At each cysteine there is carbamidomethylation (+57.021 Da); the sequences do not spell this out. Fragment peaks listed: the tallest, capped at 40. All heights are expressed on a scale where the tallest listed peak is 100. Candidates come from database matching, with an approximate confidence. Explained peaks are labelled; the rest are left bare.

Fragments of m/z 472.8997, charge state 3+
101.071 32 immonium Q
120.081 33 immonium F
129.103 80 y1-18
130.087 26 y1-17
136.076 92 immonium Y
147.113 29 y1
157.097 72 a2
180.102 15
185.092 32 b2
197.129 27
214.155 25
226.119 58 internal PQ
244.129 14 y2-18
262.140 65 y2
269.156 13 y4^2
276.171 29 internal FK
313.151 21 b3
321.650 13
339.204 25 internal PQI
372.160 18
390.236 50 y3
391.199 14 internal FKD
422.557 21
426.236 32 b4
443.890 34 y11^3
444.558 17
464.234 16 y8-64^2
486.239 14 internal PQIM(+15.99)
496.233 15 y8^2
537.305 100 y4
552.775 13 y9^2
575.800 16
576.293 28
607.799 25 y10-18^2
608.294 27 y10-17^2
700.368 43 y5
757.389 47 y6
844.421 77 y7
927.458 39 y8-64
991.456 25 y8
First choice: SPQIM(+15.99)SGYFKDK
Confidence: firm
Modified residues: oxidation on M5 | Elemental formula: C63H97N15O20S | Bonds covered: 11 of 11 | Observed mass: 1415.677 Da | Residues whose order the peaks leave open: none

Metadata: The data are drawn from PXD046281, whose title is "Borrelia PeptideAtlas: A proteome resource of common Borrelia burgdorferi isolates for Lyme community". The sample under study is from Borreliella burgdorferi. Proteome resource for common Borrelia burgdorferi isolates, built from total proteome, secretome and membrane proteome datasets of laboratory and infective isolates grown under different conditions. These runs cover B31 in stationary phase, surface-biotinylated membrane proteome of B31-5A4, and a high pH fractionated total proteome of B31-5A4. Recorded for this sample: run type: fraction series; strain: B31-5A4; extract: total proteome, high pH reversed-phase fractionation; fraction: fraction 9.